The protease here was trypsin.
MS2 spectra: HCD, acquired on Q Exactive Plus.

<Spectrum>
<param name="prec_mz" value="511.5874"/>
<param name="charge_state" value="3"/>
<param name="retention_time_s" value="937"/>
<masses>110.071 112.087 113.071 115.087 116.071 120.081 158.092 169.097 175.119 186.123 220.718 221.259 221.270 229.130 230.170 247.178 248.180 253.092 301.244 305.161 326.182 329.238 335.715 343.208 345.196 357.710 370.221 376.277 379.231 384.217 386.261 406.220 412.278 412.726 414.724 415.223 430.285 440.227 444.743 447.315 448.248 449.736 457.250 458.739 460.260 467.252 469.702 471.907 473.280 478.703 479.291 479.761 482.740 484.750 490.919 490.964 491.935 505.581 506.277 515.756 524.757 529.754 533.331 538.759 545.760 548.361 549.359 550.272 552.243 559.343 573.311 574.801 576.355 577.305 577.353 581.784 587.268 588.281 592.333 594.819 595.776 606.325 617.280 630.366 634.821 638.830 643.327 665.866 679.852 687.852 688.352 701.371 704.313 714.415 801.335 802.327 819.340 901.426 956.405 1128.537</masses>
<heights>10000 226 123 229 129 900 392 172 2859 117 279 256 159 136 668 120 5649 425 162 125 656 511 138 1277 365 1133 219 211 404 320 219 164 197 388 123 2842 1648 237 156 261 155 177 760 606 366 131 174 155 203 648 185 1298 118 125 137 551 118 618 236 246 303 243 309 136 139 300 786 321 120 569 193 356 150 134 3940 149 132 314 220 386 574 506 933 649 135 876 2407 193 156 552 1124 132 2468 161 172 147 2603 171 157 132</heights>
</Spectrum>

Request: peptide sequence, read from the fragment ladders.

A precursor at m/z 511.5874 with charge 3+ means a neutral mass of 1531.740 Da.

Series: y; read from: C-terminus; start: water plus a proton (19.018):
y1 175.119: +156.101 = R
y3 343.208: +168.089 = tentatively A + P, order unknown
y4 457.250: +114.042 = N
y5 617.280: +160.030 = C(+57.02)
y6 704.313: +87.033 = S
y7 819.340: +115.027 = D
y8 956.405: +137.065 = H
From: last y ion; to: whole peptide (MH+); difference: 576.34 = a gap, left open

b ladder from the N-terminus, baseline proton = 1.007:
b1 329.238: +328.231 = V with the terminal +229.16
b2 430.285: +101.047 = T
b3 577.353: +147.068 = F
b4 714.415: +137.062 = H

What the steps support is [TMT6plex]-VTFHDSC[Carbamidomethyl]N<168.089>R; they leave the rest open.

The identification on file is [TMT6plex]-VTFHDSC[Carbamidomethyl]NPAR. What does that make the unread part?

168.089 Da is PA, whose residues add up to 168.090.
The whole peptide comes to 1531.740 Da, against 1531.740 measured.

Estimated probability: 99%
Labelled peaks: 175.119 [y1]; 343.208 [y3]; 457.250 [y4]; 229.130 [y4^2+]; 617.280 [y5]; 704.313 [y6]; 819.340 [y7]; 956.405 [y8]; 478.703 [y8^2+]; 329.238 [b1]; 430.285 [b2]; 577.353 [b3]; 714.415 [b4]; 357.710 [b4^2+]; 415.223 [b5^2+]; 458.739 [b6^2+]; 538.759 [b7^2+]; 595.776 [b8^2+]; 158.092 [y1-NH3]; 326.182 [y3-NH3]; 440.227 [y4-NH3]; 801.335 [y7-H2O]; 469.702 [y8-H2O^2+]; 412.278 [b2-H2O]; 559.343 [b3-H2O]; 406.220 [b5-H2O^2+]; 449.736 [b6-H2O^2+]; 529.754 [b7-H2O^2+]; 587.268 [b8-NH3^2+]; 301.244 [a1]; 549.359 [a3]; 505.581 [parent-H2O^3+]; 169.097 [int PA]; 253.092 [int HD]; 110.071 [Imm-H]; 112.087 [Imm-R-NH3]; 120.081 [Imm-F]; 230.170 [cleaved tag]